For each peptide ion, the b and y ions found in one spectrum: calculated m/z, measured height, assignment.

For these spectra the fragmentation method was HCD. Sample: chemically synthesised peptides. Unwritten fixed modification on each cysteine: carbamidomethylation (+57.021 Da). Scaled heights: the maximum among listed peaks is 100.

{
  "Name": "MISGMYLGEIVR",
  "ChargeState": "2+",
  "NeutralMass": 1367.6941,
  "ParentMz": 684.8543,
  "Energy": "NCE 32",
  "MZ": [175.119, 245.132, 274.187, 332.164, 387.271, 389.185, 425.245, 490.765, 516.314, 519.276, 520.226, 573.336, 619.334, 683.289, 686.420, 796.373, 849.483, 980.523, 982.437, 1037.545, 1124.577, 1237.661],
  "abundance": [15, 31, 4, 6, 8, 5, 1, 1, 4, 1, 2, 36, 1, 1, 25, 1, 37, 8, 1, 24, 100, 6],
  "assignment": ["y1", "b2", "y2", "b3", "y3", "b4", "y7 2+", "y8 2+", "y4", "y9 2+", "b5", "y5", "y11 2+", "b6", "y6", "b7", "y7", "y8", "b9", "y9", "y10", "y11"]
}

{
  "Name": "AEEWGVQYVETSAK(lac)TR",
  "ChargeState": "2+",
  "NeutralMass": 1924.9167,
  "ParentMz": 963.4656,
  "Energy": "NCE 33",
  "MZ": [175.119, 201.087, 276.167, 330.130, 476.283, 516.209, 547.320, 573.230, 634.352, 672.299, 735.400, 800.357, 864.442, 963.421, 963.511, 1126.574, 1254.632, 1353.701, 1410.722, 1596.802],
  "abundance": [14, 36, 6, 27, 8, 6, 9, 20, 17, 10, 34, 5, 63, 3, 77, 100, 97, 26, 64, 6],
  "assignment": ["y1", "b2", "y2", "b3", "y3", "b4", "y4", "b5", "y5", "b6", "y6", "b7", "y7", "b8", "y8", "y9", "y10", "y11", "y12", "y13"]
}

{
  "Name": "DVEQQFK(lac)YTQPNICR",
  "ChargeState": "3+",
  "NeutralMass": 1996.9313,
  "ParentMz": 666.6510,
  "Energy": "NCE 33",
  "MZ": [175.119, 215.103, 344.145, 472.204, 600.262, 747.331, 947.447],
  "abundance": [89, 100, 55, 30, 55, 65, 40],
  "assignment": ["y1", "b2", "b3", "b4", "b5", "b6", "b7"]
}

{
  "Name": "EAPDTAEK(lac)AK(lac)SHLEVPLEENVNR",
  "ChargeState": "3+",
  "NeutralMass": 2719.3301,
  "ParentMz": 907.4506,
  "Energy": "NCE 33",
  "MZ": [175.119, 201.087, 485.751, 514.214, 631.316, 724.878, 760.358, 868.452, 903.971, 970.495, 1004.029, 1068.550, 1069.564, 1104.069, 1154.593, 1198.606, 1212.106, 1260.632, 1311.690, 1535.781],
  "abundance": [18, 6, 14, 5, 12, 8, 11, 7, 12, 100, 18, 21, 32, 20, 19, 27, 11, 9, 17, 9],
  "assignment": ["y1", "b2", "y8 2+", "b5", "y5", "y12 2+", "y6", "y14 2+", "y15 2+", "y8", "y16 2+", "y17 2+", "y9", "y18 2+", "y19 2+", "y10", "y20 2+", "y21 2+", "y11", "y13"]
}

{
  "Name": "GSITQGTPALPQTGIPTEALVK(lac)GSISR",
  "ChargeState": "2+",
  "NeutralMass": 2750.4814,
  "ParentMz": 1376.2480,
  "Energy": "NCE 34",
  "MZ": [175.119, 359.193, 519.289, 719.405, 813.410, 818.473, 926.494, 1002.594, 1329.737, 1499.843, 1600.891, 1826.002, 1939.086],
  "abundance": [14, 6, 24, 15, 7, 10, 9, 23, 100, 12, 14, 98, 8],
  "assignment": ["y1", "b4", "y5", "y6", "b9", "y7", "b10", "y9", "y12", "y14", "y15", "y17", "y18"]
}

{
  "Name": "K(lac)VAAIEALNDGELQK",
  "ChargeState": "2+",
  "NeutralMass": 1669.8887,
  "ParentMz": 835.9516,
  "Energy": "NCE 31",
  "MZ": [147.113, 275.171, 300.192, 371.229, 388.255, 402.198, 442.266, 517.298, 555.350, 574.320, 689.346, 803.389, 916.473, 982.557, 987.511, 1116.553, 1154.605, 1229.637, 1283.648, 1300.674, 1371.711, 1470.780, 1524.790],
  "abundance": [62, 22, 64, 100, 19, 16, 31, 23, 21, 51, 23, 41, 9, 3, 37, 52, 10, 32, 8, 15, 47, 2, 3],
  "assignment": ["y1", "y2", "b2", "b3", "y3", "y7 2+", "b4", "y4", "b5", "y5", "y6", "y7", "y8", "b9", "y9", "y10", "b11", "y11", "b12", "y12", "y13", "y14", "b14"]
}

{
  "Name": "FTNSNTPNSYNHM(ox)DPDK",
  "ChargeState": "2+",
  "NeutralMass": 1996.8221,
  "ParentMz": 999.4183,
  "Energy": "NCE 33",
  "MZ": [147.113, 249.123, 262.140, 359.193, 363.166, 450.198, 474.219, 518.214, 564.241, 621.255, 665.289, 667.278, 717.801, 758.314, 818.339, 872.357, 875.360, 876.385, 925.884, 926.366, 1035.420, 1122.452, 1236.495, 1333.548, 1434.595, 1548.638, 1639.644],
  "abundance": [15, 22, 21, 100, 11, 11, 11, 5, 9, 17, 12, 15, 4, 15, 5, 15, 3, 2, 5, 3, 5, 11, 8, 63, 10, 4, 5],
  "assignment": ["y1", "b2", "y2", "y3", "b3", "b4", "y4", "y8 2+", "b5", "y5", "b6", "y11 2+", "y12 2+", "y6", "y14 2+", "y7", "y15 2+", "b8", "y16 2+", "b16 2+", "y8", "y9", "y10", "y11", "y12", "y13", "b14"]
}